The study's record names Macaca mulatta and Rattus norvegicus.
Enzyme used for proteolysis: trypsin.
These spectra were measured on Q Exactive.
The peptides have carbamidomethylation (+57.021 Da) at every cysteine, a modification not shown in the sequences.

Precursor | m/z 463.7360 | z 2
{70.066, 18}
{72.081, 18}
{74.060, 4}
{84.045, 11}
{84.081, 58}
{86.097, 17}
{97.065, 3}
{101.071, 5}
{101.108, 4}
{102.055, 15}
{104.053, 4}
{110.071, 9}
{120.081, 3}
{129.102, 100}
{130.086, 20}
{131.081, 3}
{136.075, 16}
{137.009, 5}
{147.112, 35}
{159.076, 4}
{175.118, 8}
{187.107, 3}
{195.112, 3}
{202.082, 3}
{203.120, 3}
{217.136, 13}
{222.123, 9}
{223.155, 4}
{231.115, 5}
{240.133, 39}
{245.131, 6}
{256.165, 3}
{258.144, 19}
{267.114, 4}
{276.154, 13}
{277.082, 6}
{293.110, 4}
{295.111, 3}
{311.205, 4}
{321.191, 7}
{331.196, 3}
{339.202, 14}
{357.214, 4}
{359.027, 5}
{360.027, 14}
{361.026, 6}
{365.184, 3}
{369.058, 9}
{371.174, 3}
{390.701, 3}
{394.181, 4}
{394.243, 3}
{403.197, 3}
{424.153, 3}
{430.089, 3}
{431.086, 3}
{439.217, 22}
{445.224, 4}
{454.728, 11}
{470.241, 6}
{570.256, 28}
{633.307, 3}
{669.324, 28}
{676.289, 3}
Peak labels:
147.112  y1 +K
276.154  y2 +E
439.217  y3 +Y
570.256  y4 +M
669.324  y5 +V
258.144  b2 +EK
357.214  b3 +V
129.102  y1-H2O
130.086  y1-NH3
390.701  y6-NH3^2
240.133  b2-H2O
339.202  b3-H2O
470.241  b4-H2O
633.307  b5-H2O
102.055  a1
454.728  p-H2O^2
203.120  int VM-CO
231.115  int VM
267.114  int MY-CO
293.110  int YE
295.111  int MY
424.153  int MYE
72.081  imm(V)
84.045  imm(E-H2O)
84.081  imm(K-NH3)
101.108  imm(K)
104.053  imm(M)
136.075  imm(Y)
Likeliest peptide: EKVMYEK [0.99]
Elemental formula: C41H67N9O13S
Precursor mass error: -0.5 ppm
Explained intensity: 71%
Backbone bonds with an ion: 5 of 6
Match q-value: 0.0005